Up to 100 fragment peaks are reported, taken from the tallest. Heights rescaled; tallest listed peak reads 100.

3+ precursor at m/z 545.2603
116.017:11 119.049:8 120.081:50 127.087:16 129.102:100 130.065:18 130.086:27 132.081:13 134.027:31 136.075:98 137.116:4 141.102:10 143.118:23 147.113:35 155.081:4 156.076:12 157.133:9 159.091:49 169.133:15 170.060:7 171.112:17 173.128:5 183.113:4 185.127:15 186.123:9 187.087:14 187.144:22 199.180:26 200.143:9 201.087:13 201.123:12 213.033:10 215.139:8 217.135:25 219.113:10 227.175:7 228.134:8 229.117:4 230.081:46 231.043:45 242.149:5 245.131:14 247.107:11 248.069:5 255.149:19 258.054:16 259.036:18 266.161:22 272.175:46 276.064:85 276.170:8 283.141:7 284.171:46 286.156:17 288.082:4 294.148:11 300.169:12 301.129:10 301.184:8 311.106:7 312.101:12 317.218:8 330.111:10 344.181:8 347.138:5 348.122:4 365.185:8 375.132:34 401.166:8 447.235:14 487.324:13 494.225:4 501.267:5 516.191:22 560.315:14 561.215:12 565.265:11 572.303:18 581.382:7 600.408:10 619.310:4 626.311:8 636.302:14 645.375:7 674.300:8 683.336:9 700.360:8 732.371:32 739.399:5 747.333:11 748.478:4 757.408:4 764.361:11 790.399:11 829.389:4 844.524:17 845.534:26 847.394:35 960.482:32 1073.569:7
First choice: C(+57.02)N(+0.98)VWILDGDLYHK
ID confidence: secure, 99%
Other candidates: none found
Chemical formula: C74H108N18O22S; Calculated mass: 1632.7606 Da; Mass error: -1.0 ppm; Explained intensity: 42%; Measured neutral mass: 1632.759 Da; Order not shown by the fragments: C1-N2, G8-D9
Interpreted peaks: y1-H2O+ = 129.10, y1-NH3+ = 130.09, immonium Y = 136.08, y1+ = 147.11, immonium W = 159.09, a2+ = 248.07, b2-H2O+ = 258.05, b2-NH3+ = 259.04, y2-H2O+ = 266.16, b2+ = 276.06, y2+ = 284.17, internal DGD = 288.08, a3+ = 347.14, b3+ = 375.13, internal LDGD = 401.17, y3+ = 447.24, y4+ = 560.32, b4+ = 561.22, b5+ = 674.30, y6+ = 732.37, y7-H2O+ = 829.39, y7+ = 847.39, y8+ = 960.48, y9+ = 1073.57

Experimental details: The biological source of the sample is Homo sapiens. Conditions of this sample: method: SILAC spike-in standard, Q Exactive LC-MS/MS. Digestion of the proteins employed trypsin. Fragmentation by HCD.